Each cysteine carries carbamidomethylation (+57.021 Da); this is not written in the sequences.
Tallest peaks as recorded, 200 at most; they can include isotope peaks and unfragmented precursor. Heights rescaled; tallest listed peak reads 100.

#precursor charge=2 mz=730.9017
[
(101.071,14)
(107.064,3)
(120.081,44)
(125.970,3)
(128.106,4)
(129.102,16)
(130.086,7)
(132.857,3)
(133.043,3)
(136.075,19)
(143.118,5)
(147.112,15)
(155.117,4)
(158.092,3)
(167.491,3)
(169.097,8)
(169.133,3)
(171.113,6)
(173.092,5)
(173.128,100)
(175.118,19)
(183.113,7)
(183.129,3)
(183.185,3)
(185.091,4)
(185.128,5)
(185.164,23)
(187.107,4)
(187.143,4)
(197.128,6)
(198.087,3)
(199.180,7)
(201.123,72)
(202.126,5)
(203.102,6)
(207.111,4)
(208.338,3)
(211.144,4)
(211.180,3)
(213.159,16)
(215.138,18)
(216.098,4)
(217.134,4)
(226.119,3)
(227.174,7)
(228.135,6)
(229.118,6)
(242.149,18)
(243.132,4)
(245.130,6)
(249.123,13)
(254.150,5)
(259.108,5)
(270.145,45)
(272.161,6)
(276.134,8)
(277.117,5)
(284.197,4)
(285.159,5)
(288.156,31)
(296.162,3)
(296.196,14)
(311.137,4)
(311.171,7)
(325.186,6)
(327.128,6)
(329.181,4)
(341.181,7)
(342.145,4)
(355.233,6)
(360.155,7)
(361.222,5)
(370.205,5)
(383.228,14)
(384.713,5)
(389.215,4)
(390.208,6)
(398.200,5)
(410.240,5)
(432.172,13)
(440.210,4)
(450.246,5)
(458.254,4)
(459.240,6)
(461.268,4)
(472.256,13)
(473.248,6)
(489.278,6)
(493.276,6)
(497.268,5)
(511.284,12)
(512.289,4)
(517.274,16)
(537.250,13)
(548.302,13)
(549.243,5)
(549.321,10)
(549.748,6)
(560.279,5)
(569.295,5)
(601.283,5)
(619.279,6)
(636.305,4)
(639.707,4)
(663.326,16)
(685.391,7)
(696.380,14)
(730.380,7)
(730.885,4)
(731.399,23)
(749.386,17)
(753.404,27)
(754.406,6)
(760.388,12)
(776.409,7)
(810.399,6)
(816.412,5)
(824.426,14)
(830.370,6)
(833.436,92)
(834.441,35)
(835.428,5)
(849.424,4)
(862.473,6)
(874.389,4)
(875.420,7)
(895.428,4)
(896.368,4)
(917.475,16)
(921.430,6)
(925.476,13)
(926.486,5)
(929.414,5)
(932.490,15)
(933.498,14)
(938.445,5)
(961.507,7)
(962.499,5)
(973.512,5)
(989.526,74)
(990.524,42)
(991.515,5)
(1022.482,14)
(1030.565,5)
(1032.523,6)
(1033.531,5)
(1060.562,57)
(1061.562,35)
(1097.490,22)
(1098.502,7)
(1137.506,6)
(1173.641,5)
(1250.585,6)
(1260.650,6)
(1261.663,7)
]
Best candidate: SLSIAGVGLDSSNLK
Match probability: 0.99
Modifications: none | Error: +0.4 ppm | Share of listed intensity explained: 47% | From protein: Structural maintenance of chromosomes flexible hinge domain-containing protein 1 (SMCHD1, A6NHR9) | Protein positions: 1193-1207 | Organism: Homo sapiens | Measured neutral mass: 1459.789 Da | Order taken from the database: S1-L2, S12-L14
Peaks accounted for:
y1 147.112
y4 461.268
y5 548.302
y6 663.326
y7 776.409
y8 833.436
y9 932.490
y10 989.526
y11 1060.562
y12 1173.641
b2 201.123
b3 288.156
b8 685.391
y1-H2O 129.102
y1-NH3 130.086
y8-NH3 816.412
b2-H2O 183.113
b3-H2O 270.145
b4-H2O 383.228
b6-H2O 511.284
a2 173.128
internal-GL-CO 143.118
internal-GL 171.113
internal-IA 185.128
internal-NL 228.135
internal-LD 229.118
internal-IAG 242.149
internal-SIA-H2O 254.150
internal-SIA 272.161
internal-SIAG 329.181
b2 M+1 202.126
b6-H2O M+1 512.289
y8 M+1 834.441
y9 M+1 933.498
y10 M+1 990.524
y11 M+1 1061.562

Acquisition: The sample analysed here came from Homo sapiens. Experimental condition: material: colorectal tissue, microdissected cells (FFPE); clinical group: adenoma. The data were collected using HCD fragmentation.